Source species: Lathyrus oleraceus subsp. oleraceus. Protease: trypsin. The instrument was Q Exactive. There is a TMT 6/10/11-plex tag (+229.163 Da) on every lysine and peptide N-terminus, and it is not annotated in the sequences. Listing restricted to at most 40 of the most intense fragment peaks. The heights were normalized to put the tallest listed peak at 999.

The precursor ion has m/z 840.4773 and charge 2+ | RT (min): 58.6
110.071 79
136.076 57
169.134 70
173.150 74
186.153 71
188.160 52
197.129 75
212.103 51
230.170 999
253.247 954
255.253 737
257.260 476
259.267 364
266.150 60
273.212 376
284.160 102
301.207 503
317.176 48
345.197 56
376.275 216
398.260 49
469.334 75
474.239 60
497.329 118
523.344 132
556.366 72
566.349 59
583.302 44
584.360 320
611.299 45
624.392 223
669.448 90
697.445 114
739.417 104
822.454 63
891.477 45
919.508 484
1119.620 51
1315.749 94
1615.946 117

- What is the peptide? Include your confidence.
  APVSLPM[+15.9949]DTFK
Estimated probability: 99%

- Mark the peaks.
  230.170 = tag ion | 266.150 = int. PVS-H2O | 273.212 = a(1) | 284.160 = int. PVS | 301.207 = b(1) | 376.275 = y(1) | 398.260 = b(2) | 469.334 = a(3) | 497.329 = b(3) | 523.344 = y(2) | 556.366 = a(4) | 566.349 = b(4)-H2O | 584.360 = b(4) | 624.392 = y(3) | 669.448 = a(5) | 697.445 = b(5) | 739.417 = y(4) | 822.454 = y(5)-CH4SO | 919.508 = y(6)-CH4SO | 1119.620 = y(8)-CH4SO | 1315.749 = y(10)-CH4SO

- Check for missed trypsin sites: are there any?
  There are none.

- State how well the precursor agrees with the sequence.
  The mass error is +1.8 ppm, as the calculated m/z is 840.4758.

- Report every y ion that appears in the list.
  y1, y2, y3 and y4.

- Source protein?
  Aminoaldehyde dehydrogenase 2, peroxisomal (AMADH2, Q93YB2, Pisum sativum), residues 134 to 144.